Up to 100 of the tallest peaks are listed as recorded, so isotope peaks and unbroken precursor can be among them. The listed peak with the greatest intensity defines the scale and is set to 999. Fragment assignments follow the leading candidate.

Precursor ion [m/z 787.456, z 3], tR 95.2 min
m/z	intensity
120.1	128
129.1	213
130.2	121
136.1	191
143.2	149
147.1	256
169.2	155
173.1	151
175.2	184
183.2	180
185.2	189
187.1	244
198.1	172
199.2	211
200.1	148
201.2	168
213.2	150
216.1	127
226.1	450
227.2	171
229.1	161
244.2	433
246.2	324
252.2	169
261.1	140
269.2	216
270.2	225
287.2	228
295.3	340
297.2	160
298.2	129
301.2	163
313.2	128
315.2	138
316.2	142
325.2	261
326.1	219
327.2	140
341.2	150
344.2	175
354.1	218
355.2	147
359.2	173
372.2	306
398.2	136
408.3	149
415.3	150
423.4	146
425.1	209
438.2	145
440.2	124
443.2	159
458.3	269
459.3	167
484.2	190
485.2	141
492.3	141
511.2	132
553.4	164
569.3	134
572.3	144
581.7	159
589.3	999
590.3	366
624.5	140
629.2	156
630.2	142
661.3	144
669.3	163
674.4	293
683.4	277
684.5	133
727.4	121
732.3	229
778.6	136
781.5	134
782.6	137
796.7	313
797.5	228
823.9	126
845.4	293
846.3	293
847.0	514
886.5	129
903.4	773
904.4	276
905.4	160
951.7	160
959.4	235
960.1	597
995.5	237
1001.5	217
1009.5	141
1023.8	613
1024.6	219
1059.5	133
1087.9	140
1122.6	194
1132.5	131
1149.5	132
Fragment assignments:
129.1 y1-H2O
147.1 y1
187.1 b2
216.1 a3
226.1 b3-H2O
244.2 b3
246.2 y2
315.2 b4
341.2 y3-H2O
344.2 a5
354.1 b5-H2O
372.2 b5
415.3 a6
443.2 b6
458.3 y4
778.6 y7-H2O
796.7 y7
847.0 y15++
903.4 y16++
960.1 y17++
1023.8 y19++
1087.9 y21++
Match: AN[+0.9840]GAGALLVSRPLDIDLPQVIVK (very strong, 98%)
Modifications: deamidation on N2
Molecular formula: C106H182N28O32
Monoisotopic mass: 2359.3475 Da
Intensity explained: 31%
Bonds covered: 11 of 22
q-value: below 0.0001

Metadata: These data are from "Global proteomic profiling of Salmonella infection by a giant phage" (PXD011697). The sample originates from Salmonella phage SPN3US. Conditions of this sample: material: cells; medium: M9CA medium with glucose. Digested with trypsin. The mass spectrometer was Orbitrap Fusion Lumos. Fragment masses are of low resolution, good to about 0.5 m/z.